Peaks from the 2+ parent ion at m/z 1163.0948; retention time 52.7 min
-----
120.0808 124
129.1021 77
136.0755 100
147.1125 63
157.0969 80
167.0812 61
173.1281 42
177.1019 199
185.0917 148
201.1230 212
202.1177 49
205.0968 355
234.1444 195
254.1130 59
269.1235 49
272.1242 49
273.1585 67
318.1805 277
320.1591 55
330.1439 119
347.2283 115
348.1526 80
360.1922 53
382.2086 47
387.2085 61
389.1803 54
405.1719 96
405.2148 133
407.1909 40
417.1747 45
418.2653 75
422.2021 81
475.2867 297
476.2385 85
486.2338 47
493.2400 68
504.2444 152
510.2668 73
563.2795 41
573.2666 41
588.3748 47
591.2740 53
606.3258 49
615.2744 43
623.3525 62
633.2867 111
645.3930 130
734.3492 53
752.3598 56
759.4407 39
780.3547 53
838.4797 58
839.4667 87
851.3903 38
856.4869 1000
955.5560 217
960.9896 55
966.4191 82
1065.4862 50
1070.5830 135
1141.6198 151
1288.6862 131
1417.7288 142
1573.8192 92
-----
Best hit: GFLSPSYGVEFADVPNGLGALSK (99%)
Elemental formula: C107H161N25O33 | Error: +2.7 ppm | Share of listed intensity explained: 83% | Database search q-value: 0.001 | Protein: Chlorophyll a-chlorophyll c2-peridinin-protein (acpPC, A0A2U8YM03) | Position in protein: 208-230 | Observed mass: 2324.175 Da | Specificity: one end was not made by the enzyme | Order not shown by the fragments: G1-F2, P5-Y7, G8-V9
Labelled peaks:
120.0808: immonium F
129.1021: y1-H2O
136.0755: immonium Y
147.1125: y1
157.0969: internal GV
167.0812: internal SP-H2O
173.1281: internal LS-CO
177.1019: a2
185.0917: internal SP
201.1230: internal LS
205.0968: b2
234.1444: y2
254.1130: internal SPS-H2O
269.1235: internal PNG
272.1242: internal SPS
318.1805: b3
320.1591: internal YGV
330.1439: internal PSY-H2O
347.2283: y3
348.1526: internal PSY
382.2086: internal PNGL
405.2148: b4
407.1909: internal SYGV
418.2653: y4
475.2867: y5
504.2444: internal PSYGV
510.2668: internal PNGLGA
588.3748: y6
633.2867: internal PSYGVE
645.3930: y7
734.3492: b7-H2O
752.3598: b7
759.4407: y8
838.4797: y9-H2O
839.4667: y9-NH3
856.4869: y9
955.5560: y10
960.9896: y19²⁺
1070.5830: y11
1141.6198: y12
1288.6862: y13
1417.7288: y14
1573.8192: y16

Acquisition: Species sampled: Prorocentrum donghaiense. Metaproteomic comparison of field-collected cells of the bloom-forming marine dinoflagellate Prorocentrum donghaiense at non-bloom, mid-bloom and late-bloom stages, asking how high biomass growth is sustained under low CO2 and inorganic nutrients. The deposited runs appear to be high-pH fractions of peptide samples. Conditions of this sample: material: cells (field phytoplankton); setting: coastal sea, dinoflagellate bloom area; extract: tryptic peptides, high-pH reversed-phase fraction. Digestion was done with trypsin. Fragmentation by HCD; spectra measured on Q Exactive HF.